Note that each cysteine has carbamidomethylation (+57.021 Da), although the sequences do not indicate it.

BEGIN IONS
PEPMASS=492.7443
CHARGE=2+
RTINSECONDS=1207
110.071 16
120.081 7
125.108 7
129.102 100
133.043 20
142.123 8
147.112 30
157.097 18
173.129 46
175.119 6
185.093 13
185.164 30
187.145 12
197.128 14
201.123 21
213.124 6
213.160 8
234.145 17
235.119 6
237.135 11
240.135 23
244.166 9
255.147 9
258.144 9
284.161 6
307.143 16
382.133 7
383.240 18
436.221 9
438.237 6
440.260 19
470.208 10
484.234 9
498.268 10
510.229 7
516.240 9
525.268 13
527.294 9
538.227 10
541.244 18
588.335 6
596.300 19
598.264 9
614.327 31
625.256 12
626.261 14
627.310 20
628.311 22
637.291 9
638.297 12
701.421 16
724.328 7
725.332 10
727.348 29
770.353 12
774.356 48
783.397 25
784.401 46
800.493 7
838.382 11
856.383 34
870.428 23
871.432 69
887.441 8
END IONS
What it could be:
* KEMASGFSK - high
Chemical formula: C42H69N11O14S; Theoretical neutral mass: 983.4746 Da; Mass error: -0.6 ppm; Share of listed intensity explained: 27%; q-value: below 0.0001; From protein: Membrane-bound acylglycerophosphatidylinositol O-acyltransferase MBOAT7 (MBOAT7, Q96N66); Position in protein: 128-136
Peak labels:
147.112: y(1)
234.145: y(2)
438.237: y(4)
525.268: y(5)
596.300: y(6)
727.348: y(7)
856.383: y(8)
258.144: b(2)
838.382: b(8)
129.102: y(1)-H2O
240.135: b(2)-H2O
484.234: p-NH3++
120.081: imm(F)
Apparently also in the isolation window: LSGVEDHVK, charge 2, m/z 492.26; its peaks: b(2) 201.123, y(3) 383.240, y(4) 498.268, y(5) 627.310, y(7) 783.397, y(8) 870.428

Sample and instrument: Biological source: Homo sapiens. The sample: strain: ARPE-19; material: late endosomes; genotype: wild type. Digestion protease: trypsin. Tandem mass spectra were obtained on Q Exactive HF.